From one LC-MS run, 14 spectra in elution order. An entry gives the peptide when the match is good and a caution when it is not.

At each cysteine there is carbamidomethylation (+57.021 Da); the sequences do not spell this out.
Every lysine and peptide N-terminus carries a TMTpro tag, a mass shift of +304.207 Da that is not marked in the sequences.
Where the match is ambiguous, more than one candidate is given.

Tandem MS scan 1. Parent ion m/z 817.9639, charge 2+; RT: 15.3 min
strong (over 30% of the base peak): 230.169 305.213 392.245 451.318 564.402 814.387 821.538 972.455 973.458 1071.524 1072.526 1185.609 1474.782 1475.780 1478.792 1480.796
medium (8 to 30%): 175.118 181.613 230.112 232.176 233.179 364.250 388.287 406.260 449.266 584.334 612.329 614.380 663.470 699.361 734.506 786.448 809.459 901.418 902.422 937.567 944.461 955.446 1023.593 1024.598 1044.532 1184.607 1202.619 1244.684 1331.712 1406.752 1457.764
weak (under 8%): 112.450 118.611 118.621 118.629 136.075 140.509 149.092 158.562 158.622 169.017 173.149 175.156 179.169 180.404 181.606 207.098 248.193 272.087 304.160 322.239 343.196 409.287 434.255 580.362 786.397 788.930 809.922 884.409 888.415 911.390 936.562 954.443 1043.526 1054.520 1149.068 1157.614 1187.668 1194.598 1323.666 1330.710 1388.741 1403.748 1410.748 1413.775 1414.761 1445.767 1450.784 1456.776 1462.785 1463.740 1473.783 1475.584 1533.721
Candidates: {"SGYSDSAVLK": "confident"}
Matched intensity: 41%; Species: Homo sapiens; Measured neutral mass: 1633.913 Da
Matched peaks:
136.075	Y immonium
305.213	intact tag
364.250	a(1)
392.245	b(1)
449.266	b(2)
451.318	y(1)
564.402	y(2)
584.334	a(3)
612.329	b(3)
663.470	y(3)
699.361	b(4)
734.506	y(4)
786.397	a(5)
814.387	b(5)
821.538	y(5)
901.418	b(6)
902.422	b(6) iso1
936.562	y(6)
944.461	a(7)
954.443	b(7)-18
972.455	b(7)
1023.593	y(7)
1043.526	a(8)
1071.524	b(8)
1184.607	b(9)

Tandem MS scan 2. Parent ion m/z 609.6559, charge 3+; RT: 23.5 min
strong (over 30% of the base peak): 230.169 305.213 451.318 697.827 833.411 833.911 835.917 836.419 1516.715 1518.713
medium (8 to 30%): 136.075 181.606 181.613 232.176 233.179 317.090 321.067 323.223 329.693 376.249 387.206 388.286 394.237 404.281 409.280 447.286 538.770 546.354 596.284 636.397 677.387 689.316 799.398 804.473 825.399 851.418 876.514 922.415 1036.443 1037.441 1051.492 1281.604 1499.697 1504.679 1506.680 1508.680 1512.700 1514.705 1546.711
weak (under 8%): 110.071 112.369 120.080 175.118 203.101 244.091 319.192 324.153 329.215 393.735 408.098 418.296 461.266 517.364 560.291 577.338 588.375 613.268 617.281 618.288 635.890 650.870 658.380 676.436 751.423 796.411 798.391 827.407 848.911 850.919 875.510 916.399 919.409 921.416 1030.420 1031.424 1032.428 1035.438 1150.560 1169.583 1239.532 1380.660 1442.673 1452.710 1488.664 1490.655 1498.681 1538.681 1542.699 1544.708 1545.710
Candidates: not identified
Measured neutral mass: 1825.946 Da

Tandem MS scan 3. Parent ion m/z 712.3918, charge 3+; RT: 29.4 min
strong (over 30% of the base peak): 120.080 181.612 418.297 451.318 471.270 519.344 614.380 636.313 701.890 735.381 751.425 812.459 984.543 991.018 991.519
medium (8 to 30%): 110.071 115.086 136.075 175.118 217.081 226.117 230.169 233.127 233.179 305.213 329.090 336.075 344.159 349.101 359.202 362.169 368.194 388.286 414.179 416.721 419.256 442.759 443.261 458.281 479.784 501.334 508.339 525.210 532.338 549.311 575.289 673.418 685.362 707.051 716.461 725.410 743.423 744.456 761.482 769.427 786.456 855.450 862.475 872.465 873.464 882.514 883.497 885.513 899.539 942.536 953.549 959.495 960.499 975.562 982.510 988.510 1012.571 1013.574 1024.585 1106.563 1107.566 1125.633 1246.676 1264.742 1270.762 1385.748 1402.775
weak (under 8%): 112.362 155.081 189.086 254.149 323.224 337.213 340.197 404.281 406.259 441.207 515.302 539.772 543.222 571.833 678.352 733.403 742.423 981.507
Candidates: {"ITPGARGAFSEEYK via the M+1 peak": "probable"}
Matched intensity: 29%; Species: Homo sapiens; Measured neutral mass: 2134.154 Da (M+1 peak)
Matched peaks:
120.080	F immonium
136.075	Y immonium
226.117	int PGA
305.213	intact tag
418.297	b(1)
451.318	y(1)
501.334	b(2)-18
519.344	b(2)
614.380	y(2)
673.418	b(4)
716.461	a(5)
725.410	y(3)-18
743.423	y(3)
744.456	b(5)
872.465	y(4)
873.464	y(4) iso1
959.495	y(5)
960.499	y(5) iso1
1106.563	y(6)
1107.566	y(6) iso1

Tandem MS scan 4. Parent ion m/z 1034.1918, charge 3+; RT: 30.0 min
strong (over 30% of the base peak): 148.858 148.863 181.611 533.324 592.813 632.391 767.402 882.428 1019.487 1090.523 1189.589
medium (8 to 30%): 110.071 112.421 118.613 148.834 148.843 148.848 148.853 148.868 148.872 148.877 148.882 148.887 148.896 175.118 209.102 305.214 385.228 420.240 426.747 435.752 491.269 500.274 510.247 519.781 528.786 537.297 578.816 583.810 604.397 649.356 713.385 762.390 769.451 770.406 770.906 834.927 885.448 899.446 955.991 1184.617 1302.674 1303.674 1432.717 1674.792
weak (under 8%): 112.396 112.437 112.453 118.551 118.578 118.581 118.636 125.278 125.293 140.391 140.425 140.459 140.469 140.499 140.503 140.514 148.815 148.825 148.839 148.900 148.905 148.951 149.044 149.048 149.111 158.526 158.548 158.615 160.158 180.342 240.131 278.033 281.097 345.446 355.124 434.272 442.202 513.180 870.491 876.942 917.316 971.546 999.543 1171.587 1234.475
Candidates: {"DLVHTEGQLQNEEIVAHDGSATYLR via the M+1 peak": "confident"}
Matched intensity: 52%; Species: Homo sapiens; Measured neutral mass: 3099.554 Da (M+1 peak)
Matched peaks:
110.071	H immonium
175.118	y(1)
209.102	int AH
305.214	intact tag
385.228	b(4)^2+
420.240	b(1)
426.747	b(5)-18^2+
435.752	b(5)^2+
491.269	b(6)-18^2+
500.274	b(6)^2+
510.247	y(9)^2+
519.781	b(7)-18^2+
528.786	b(7)^2+
533.324	b(2)
583.810	b(8)-18^2+
592.813	b(8)^2+
604.397	a(3)
632.391	b(3)
649.356	b(9)^2+
713.385	b(10)^2+
767.402	y(7)
769.451	b(4)
770.406	b(11)^2+
770.906	b(11)^2+ iso1
834.927	b(12)^2+
870.491	b(5)
882.428	y(8)
899.446	b(13)^2+
955.991	b(14)^2+
971.546	a(6)
999.543	b(6)
1019.487	y(9)
1090.523	y(10)
1171.587	y(11)-18
1184.617	b(8)
1189.589	y(11)
1302.674	y(12)
1303.674	y(12) iso1
1674.792	y(15)

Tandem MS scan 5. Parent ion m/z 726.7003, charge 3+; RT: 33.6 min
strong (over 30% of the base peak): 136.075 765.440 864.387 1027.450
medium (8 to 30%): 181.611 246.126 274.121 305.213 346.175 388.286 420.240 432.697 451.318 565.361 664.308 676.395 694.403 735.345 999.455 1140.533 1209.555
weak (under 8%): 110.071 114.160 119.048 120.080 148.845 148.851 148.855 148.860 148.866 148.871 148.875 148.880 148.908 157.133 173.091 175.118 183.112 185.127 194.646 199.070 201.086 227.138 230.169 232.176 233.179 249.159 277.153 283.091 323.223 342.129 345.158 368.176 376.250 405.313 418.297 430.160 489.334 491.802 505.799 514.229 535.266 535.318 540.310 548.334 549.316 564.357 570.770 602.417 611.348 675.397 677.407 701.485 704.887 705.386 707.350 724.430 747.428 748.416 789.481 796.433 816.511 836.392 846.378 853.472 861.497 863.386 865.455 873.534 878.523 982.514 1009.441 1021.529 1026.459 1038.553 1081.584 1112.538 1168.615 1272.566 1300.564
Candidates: {"N[Deamidated]DEAEYICIAENK": "confident"}
Matched intensity: 71%; Species: Homo sapiens; Measured neutral mass: 2177.079 Da
Matched peaks:
136.075	Y immonium
157.133	int IA-28
173.091	int EA-28
185.127	int IA
201.086	int EA
246.126	int IC-28
249.159	int YI-28
274.121	int IC
277.153	int YI
305.213	intact tag
345.158	int CIA
420.240	b(1)
451.318	y(1)
535.266	b(2)
548.334	y(2)-17
565.361	y(2)
664.308	b(3)
676.395	y(3)-18
694.403	y(3)
707.350	a(4)
735.345	b(4)
747.428	y(4)-18
748.416	y(4)-17
765.440	y(4)
836.392	a(5)
846.378	b(5)-18
861.497	y(5)-17
864.387	b(5)
878.523	y(5)
999.455	a(6)
1009.441	b(6)-18
1021.529	y(6)-17
1027.450	b(6)
1038.553	y(6)
1112.538	a(7)
1140.533	b(7)
1272.566	a(8)
1300.564	b(8)

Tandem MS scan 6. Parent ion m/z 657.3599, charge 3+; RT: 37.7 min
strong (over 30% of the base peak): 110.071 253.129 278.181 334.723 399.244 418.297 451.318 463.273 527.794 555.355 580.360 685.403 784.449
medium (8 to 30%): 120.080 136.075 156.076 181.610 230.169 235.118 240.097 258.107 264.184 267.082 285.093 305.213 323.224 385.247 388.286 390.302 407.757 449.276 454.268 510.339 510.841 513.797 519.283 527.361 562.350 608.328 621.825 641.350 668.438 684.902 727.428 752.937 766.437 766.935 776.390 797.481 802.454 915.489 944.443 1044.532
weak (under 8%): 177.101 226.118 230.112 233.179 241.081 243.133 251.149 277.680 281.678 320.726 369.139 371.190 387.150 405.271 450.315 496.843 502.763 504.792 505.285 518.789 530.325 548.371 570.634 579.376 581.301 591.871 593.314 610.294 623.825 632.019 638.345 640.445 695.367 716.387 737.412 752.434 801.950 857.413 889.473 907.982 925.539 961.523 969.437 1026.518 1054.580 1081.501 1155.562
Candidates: {"LHLEQEMGFEK via the M+1 peak": "confident"}
Matched intensity: 65%; Species: Homo sapiens; Measured neutral mass: 1969.058 Da (M+1 peak)
Matched peaks:
110.071	H immonium
120.080	F immonium
230.112	int EQ-28
240.097	int EQ-18
243.133	int LE
251.149	int HL
258.107	int EQ
278.181	b(2)^2+
281.678	y(2)-18^2+
305.213	intact tag
334.723	b(3)^2+
369.139	int EQE-18
371.190	int LEQ
387.150	int EQE
390.302	a(1)
399.244	b(4)^2+
418.297	b(1)
451.318	y(1)
454.268	b(5)-18^2+
463.273	b(5)^2+
518.789	b(6)-18^2+
519.283	b(6)-17^2+
527.361	a(2)
527.794	b(6)^2+
555.355	b(2)
562.350	y(2)-18
580.360	y(2)
593.314	b(7)^2+
621.825	b(8)^2+
640.445	a(3)
668.438	b(3)
727.428	y(3)
766.437	y(4)-18
776.390	y(10)^2+
784.449	y(4)
797.481	b(4)
915.489	y(5)
925.539	b(5)
1026.518	y(6)-18
1044.532	y(6)
1054.580	b(6)
1155.562	y(7)-17

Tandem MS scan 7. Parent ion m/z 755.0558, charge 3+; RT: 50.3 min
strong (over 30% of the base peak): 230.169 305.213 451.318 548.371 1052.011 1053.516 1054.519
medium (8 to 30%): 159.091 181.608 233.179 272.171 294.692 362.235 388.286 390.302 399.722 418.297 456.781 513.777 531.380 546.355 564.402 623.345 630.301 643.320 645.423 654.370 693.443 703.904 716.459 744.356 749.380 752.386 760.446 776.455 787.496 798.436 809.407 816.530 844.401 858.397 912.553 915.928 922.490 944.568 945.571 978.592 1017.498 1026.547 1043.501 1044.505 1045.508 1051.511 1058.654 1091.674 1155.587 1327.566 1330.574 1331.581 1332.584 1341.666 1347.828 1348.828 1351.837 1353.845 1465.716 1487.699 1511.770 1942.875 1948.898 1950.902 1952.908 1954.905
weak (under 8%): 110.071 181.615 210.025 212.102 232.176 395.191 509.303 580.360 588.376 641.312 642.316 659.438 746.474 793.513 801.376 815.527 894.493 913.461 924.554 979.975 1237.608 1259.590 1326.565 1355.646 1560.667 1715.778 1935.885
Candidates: {"GFNEGLWEIDNNPK, carrying a sodium ion in place of a proton (+21.982 Da) at an undetermined site": "probable"}
Species: Homo sapiens; Measured neutral mass: 2262.146 Da
Matched peaks:
159.091	W immonium
305.213	intact tag
362.235	b(1)
451.318	y(1)
509.303	b(2)
513.777	y(6)^2+
548.371	y(2)
623.345	b(3)
749.380	precursor-17^3+
752.386	b(4)
776.455	y(4)
809.407	b(5)
894.493	a(6)
913.461	y(5)
922.490	b(6)
1026.547	y(6)
1155.587	y(7)
1237.608	b(8)
1341.666	y(8)
1487.699	b(10)
1511.770	y(10)
1715.778	b(12)

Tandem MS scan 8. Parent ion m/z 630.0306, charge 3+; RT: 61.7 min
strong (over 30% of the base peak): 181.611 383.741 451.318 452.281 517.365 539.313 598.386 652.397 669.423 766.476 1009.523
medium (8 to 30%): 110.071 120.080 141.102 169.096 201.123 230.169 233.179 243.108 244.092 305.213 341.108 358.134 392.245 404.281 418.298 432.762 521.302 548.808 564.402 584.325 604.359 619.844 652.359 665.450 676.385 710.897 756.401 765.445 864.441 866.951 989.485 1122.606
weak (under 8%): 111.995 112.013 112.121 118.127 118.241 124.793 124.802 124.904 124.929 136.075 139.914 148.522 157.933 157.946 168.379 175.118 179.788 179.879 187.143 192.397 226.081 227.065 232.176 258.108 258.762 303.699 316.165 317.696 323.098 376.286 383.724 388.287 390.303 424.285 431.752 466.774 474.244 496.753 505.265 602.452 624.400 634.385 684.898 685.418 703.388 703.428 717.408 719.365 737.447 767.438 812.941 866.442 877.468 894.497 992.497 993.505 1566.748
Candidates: {"FSLNQDIPAFK": "confident"}
Matched intensity: 54%; Species: Homo sapiens; Measured neutral mass: 1887.070 Da
Matched peaks:
120.080	F immonium
141.102	int PA-28
169.096	int PA
201.123	int SL
243.108	int NQ
244.092	int QD
305.213	intact tag
316.165	int PAF
358.134	int NQD
383.741	y(4)^2+
424.285	a(1)
451.318	y(1)
452.281	b(1)
521.302	b(2)-18
539.313	b(2)
598.386	y(2)
624.400	a(3)
634.385	b(3)-18
652.397	b(3)
669.423	y(3)
766.476	y(4)
877.468	b(5)-17
894.497	b(5)
992.497	b(6)-17
993.505	b(6)-17 iso1
1009.523	b(6)
1122.606	b(7)

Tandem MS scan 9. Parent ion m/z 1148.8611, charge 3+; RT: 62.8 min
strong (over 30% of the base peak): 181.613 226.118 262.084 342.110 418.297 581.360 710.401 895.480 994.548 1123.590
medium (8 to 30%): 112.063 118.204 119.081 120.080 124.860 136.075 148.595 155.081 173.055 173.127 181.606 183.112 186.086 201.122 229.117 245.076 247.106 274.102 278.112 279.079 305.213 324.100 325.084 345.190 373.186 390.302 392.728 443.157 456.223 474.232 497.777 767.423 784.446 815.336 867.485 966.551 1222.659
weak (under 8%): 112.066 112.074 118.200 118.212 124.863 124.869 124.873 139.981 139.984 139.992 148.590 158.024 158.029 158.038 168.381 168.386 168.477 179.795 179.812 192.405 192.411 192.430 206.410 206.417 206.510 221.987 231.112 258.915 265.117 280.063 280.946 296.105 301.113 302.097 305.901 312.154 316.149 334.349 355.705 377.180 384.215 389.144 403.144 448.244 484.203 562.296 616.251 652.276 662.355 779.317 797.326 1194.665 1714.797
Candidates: {"IYEGQVEVTGDEYNVESIDGQPGAFTCY": "probable"}
Matched intensity: 51%; Species: Homo sapiens; Measured neutral mass: 3443.561 Da
Matched peaks:
120.080	F immonium
136.075	Y immonium
226.118	int PGA
274.102	int TGD
301.113	int DGQ
302.097	int GDE
305.213	intact tag
316.149	int VES
324.100	y(2)-18
342.110	y(2)
373.186	int PGAF
377.180	int YNV
390.302	a(1)
403.144	int TGDE
418.297	b(1)
443.157	y(3)
474.232	int PGAFT
581.360	b(2)
710.401	b(3)
767.423	b(4)
797.326	y(7)-18
815.336	y(7)
867.485	a(5)
895.480	b(5)
966.551	a(6)
994.548	b(6)
1123.590	b(7)
1194.665	a(8)
1222.659	b(8)

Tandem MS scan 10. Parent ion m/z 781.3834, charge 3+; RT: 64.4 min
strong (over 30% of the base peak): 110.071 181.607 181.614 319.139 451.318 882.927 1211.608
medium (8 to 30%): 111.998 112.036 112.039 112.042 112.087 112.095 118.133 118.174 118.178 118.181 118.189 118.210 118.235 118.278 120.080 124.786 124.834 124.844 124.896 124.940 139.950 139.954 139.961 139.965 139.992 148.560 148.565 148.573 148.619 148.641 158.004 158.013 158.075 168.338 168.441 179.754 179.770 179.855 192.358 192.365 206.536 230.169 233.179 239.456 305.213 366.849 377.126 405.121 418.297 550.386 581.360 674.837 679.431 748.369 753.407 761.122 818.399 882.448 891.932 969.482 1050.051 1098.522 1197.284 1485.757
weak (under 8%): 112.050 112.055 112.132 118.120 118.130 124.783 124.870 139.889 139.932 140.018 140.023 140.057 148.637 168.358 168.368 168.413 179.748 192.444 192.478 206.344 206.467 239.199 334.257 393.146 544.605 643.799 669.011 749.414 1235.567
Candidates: {"LYGDESELHFWTVAAHY": "confident"}
Matched intensity: 27%; Species: Homo sapiens; Measured neutral mass: 2341.128 Da
Matched peaks:
110.071	H immonium
120.080	F immonium
305.213	intact tag
319.139	y(2)
418.297	b(1)
581.360	b(2)
674.837	b(9)^2+
748.369	b(10)^2+
753.407	b(4)
882.448	b(5)
882.927	b(12)-18^2+
891.932	b(12)^2+
969.482	b(6)
1098.522	b(7)
1211.608	b(8)

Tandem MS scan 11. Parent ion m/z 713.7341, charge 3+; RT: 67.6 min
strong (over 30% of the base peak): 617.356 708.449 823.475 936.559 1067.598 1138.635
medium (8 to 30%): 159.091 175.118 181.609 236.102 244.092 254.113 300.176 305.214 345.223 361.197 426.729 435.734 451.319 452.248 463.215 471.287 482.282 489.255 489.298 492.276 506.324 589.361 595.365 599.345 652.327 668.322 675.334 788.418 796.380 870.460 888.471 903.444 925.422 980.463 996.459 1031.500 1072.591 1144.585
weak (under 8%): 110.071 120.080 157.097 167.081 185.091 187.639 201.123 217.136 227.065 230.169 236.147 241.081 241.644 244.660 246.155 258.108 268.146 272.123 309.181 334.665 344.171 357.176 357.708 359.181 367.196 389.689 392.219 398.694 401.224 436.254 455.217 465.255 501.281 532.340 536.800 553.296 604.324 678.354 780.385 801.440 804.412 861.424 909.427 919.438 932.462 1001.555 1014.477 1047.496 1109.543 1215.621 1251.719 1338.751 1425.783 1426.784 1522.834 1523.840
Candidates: {"PSQPSSLAMLDLLHVAR": "confident"}
Matched intensity: 50%; Species: Homo sapiens; Measured neutral mass: 2138.180 Da
Matched peaks:
110.071	H immonium
157.097	int PS-28
167.081	int PS-18
175.118	y(1)
185.091	int PS
201.123	int SL
241.644	y(4)^2+
246.155	y(2)
254.113	int PSS-18
272.123	int PSS
305.214	intact tag
345.223	y(3)
465.255	y(4)-17
471.287	b(2)-18
482.282	y(4)
489.298	b(2)
589.361	a(3)
595.365	y(5)
599.345	b(3)-18
617.356	b(3)
708.449	y(6)
801.440	b(5)
823.475	y(7)
870.460	b(6)-18
888.471	b(6)
936.559	y(8)
1001.555	b(7)
1067.598	y(9)
1072.591	b(8)
1138.635	y(10)
1251.719	y(11)
1338.751	y(12)
1425.783	y(13)
1426.784	y(13) iso1
1522.834	y(14)
1523.840	y(14) iso1

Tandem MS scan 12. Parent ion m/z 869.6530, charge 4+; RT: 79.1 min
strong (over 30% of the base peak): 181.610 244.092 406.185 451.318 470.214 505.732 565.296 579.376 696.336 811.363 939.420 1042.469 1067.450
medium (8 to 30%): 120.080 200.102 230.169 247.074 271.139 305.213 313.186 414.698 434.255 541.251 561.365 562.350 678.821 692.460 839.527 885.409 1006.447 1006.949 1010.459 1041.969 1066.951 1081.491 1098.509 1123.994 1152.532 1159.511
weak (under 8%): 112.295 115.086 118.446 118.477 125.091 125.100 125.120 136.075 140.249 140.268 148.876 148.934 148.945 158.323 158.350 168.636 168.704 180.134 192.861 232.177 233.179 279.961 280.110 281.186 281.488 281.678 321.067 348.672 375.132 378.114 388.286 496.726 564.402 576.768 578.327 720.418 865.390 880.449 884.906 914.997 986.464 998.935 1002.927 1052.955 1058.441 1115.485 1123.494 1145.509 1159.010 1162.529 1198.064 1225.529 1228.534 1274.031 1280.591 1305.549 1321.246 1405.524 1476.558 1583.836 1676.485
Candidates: {"EMMDQAAAQLAQDNCELACCFIQK + a sodium ion in place of a proton (+21.982 Da) (site open)": "probable"}
Species: Homo sapiens; Measured neutral mass: 3474.583 Da
Matched peaks:
120.080	F immonium
271.139	int QAA
281.678	y(2)-17^2+
305.213	intact tag
313.186	int AQL
375.132	int MDQ
378.114	int MMD
434.255	b(1)
451.318	y(1)
561.365	y(2)-18
562.350	y(2)-17
565.296	b(2)
579.376	y(2)
692.460	y(3)
696.336	b(3)
811.363	b(4)
839.527	y(4)
865.390	precursor-17^4+
939.420	b(5)
1006.447	y(13)^2+
1006.949	y(13)^2+ iso1
1010.459	b(6)
1041.969	y(14)^2+
1042.469	y(14)^2+ iso1
1081.491	b(7)
1098.509	y(15)^2+
1152.532	b(8)
1162.529	y(16)^2+
1198.064	y(17)^2+
1280.591	b(9)

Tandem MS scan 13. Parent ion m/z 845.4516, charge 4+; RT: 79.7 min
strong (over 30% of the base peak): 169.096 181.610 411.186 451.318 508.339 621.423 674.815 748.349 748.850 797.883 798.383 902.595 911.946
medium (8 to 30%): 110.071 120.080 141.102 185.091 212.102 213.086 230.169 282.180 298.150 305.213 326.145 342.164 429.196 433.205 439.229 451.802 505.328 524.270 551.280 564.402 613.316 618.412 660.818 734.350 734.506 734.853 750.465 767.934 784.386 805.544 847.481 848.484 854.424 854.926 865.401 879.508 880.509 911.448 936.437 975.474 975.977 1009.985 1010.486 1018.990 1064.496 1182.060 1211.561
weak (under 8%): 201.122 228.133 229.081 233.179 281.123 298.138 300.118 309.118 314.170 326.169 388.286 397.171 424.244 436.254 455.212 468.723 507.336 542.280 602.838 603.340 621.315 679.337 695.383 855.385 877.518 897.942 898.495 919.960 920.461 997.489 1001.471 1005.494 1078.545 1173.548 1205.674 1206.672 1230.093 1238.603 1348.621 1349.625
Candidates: {"MDQADAQFHFVLNQSPNN[Deamidated]IPALLGK via the M+1 peak": "unlikely", "MDQADAQFHFVLNQSPN[Deamidated]NIPALLGK via the M+1 peak": "unlikely", "MDQADAQFHFVLNQSPNNIPALLGK via the M+2 peak": "unlikely"}
Species: Homo sapiens; Measured neutral mass: 3377.777 Da (M+1 peak)
Matched peaks, assuming the first:
110.071	H immonium
120.080	F immonium
141.102	int PA-28
169.096	int PA
185.091	int SP
212.102	int PN
228.133	int LN
282.180	int IPA
305.213	intact tag
326.169	int N[Deamidated]IP
436.254	b(1)
451.318	y(1)
451.802	y(6)^2+
508.339	y(2)
551.280	b(2)
621.423	y(3)
674.815	b(9)^2+
679.337	b(3)
734.506	y(4)
748.349	b(10)^2+
748.850	b(10)^2+ iso1
797.883	b(11)^2+
798.383	b(11)^2+ iso1
805.544	y(5)
854.424	b(12)^2+
854.926	b(12)^2+ iso1
865.401	b(5)
902.595	y(6)
911.448	b(13)^2+
911.946	b(13)^2+ iso1
936.437	b(6)
975.474	b(14)^2+
975.977	b(14)^2+ iso1
1009.985	b(15)-18^2+
1010.486	b(15)-17^2+
1018.990	b(15)^2+
1064.496	b(7)
1173.548	b(18)-17^2+
1182.060	b(18)^2+
1211.561	b(8)
1238.603	b(19)^2+
1348.621	b(9)
1349.625	b(9) iso1

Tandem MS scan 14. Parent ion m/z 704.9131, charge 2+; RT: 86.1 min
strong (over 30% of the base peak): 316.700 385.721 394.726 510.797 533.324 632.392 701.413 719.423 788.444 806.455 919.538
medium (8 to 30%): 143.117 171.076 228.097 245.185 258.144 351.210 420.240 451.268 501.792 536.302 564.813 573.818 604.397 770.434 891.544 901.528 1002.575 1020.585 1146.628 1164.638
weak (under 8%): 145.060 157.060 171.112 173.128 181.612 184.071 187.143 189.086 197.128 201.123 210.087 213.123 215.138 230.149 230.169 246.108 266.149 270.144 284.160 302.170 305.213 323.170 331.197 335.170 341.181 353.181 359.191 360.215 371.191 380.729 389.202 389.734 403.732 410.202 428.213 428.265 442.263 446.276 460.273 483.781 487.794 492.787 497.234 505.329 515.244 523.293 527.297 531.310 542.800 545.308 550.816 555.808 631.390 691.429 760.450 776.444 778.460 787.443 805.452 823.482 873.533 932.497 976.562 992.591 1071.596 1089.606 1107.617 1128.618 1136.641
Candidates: {"DLVSSLTSGLL": "confident"}
Matched intensity: 63%; Species: Homo sapiens; Measured neutral mass: 1407.812 Da
Matched peaks:
143.117	int GL-28
145.060	int SG
171.076	int TS-18
171.112	int GL
173.128	int SL-28
187.143	int LT-28
189.086	int TS
197.128	int LT-18
201.123	int SL
215.138	int LT
228.097	int TSG-18
245.185	y(2)
246.108	int TSG
258.144	int SGL
284.160	int SLT-18
302.170	int SLT
305.213	intact tag
359.191	int LTSG
389.202	int SSLT
420.240	b(1)
505.329	a(2)
533.324	b(2)
604.397	a(3)
632.392	b(3)
691.429	a(4)
701.413	b(4)-18
719.423	b(4)
778.460	a(5)
788.444	b(5)-18
806.455	b(5)
891.544	a(6)
901.528	b(6)-18
919.538	b(6)
992.591	a(7)
1002.575	b(7)-18
1020.585	b(7)
1089.606	b(8)-18
1107.617	b(8)
1136.641	a(9)
1146.628	b(9)-18
1164.638	b(9)

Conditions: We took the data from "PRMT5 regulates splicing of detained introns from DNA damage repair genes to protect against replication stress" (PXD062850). Taxon: Homo sapiens. The study asks why Merkel cell carcinoma cells are sensitive to PRMT5 inhibition. Cells were treated with a PRMT5 inhibitor for 4, 8 or 12 days and profiled by multiplexed TMT proteomics, alongside CRISPR screening and transcriptome analysis of detained intron splicing. Experimental condition: material: Merkel cell carcinoma cells. The proteins had been digested by trypsin. Tandem mass spectra were obtained on Orbitrap Eclipse by means of HCD fragmentation.